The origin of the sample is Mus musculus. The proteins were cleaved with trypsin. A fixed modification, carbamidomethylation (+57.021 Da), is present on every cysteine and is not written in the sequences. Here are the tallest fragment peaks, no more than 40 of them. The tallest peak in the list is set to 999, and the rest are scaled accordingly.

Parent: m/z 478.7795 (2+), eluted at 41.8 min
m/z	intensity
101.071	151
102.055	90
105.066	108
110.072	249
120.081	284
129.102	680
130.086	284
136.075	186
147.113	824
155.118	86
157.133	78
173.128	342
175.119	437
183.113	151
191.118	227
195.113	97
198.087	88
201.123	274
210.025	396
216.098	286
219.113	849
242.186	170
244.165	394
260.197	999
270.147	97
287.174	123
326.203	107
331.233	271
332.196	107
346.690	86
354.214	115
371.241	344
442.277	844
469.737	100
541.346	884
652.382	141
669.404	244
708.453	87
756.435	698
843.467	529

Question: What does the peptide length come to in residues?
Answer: The peptide has 9 residues.

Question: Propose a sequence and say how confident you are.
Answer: LSSQVAPVR - very strong

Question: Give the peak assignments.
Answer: 175.119: y1, 371.241: y3, 442.277: y4, 541.346: y5, 669.404: y6, 756.435: y7, 843.467: y8, 201.123: b2, 354.214: y3-NH3, 652.382: y6-NH3, 183.113: b2-H2O, 270.147: b3-H2O, 173.128: a2, 198.087: int. SQ-H2O, 216.098: int. SQ, 101.071: Q immonium

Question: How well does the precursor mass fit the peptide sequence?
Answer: -0.7 ppm, based on a calculated m/z of 478.7798.

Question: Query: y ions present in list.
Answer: y1, y3, y4, y5, y6, y7 and y8.

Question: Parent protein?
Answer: Ectonucleoside triphosphate diphosphohydrolase 8 (Entpd8, Q8K0L2), residues 264 to 272.

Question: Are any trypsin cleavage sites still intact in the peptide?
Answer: Missed cleavages: none.